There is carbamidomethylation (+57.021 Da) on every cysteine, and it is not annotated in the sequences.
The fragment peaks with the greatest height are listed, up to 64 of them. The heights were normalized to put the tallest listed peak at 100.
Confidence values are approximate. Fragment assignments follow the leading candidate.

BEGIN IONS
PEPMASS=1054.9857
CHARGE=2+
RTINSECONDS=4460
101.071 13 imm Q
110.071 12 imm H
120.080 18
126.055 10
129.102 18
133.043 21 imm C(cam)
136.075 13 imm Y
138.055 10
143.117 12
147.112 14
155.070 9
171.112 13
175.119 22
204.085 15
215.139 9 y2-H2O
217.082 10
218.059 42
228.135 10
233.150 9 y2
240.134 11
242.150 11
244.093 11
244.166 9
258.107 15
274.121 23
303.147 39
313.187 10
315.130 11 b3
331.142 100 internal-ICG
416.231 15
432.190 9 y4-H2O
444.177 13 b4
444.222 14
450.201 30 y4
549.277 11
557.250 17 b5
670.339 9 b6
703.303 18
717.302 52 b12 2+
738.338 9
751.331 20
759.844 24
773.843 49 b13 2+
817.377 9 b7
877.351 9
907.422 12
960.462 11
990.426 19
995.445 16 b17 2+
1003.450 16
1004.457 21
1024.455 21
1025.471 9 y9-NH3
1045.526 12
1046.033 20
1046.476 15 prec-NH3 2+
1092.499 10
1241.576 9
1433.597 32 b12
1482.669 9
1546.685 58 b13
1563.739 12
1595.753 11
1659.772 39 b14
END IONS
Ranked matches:
* ADQELLM[Oxidation]YSHDNIICGIT (prob. 99%)
Molecular formula: C89H141N23O32S2; Calculated monoisotopic mass: 2107.9554 Da; Error: +0.7 ppm; Matched intensity: 46%; From protein: Guanine nucleotide-binding protein G(I)/G(S)/G(T) subunit beta-2 (GNB2, P62879); Taxon: Homo sapiens; Stretches of unproven order: A1-Q3, Y8-N12, C15-G16

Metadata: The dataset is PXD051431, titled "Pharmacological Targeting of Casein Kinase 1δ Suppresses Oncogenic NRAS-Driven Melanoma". This one is from Homo sapiens. Experimental condition: material: cells; treatment: bait: FLAG-S-USP46; extract: tandem affinity purification (anti-FLAG then S-protein). Enzyme: trypsin. Spectra were acquired by HCD fragmentation; the instrument was Q Exactive.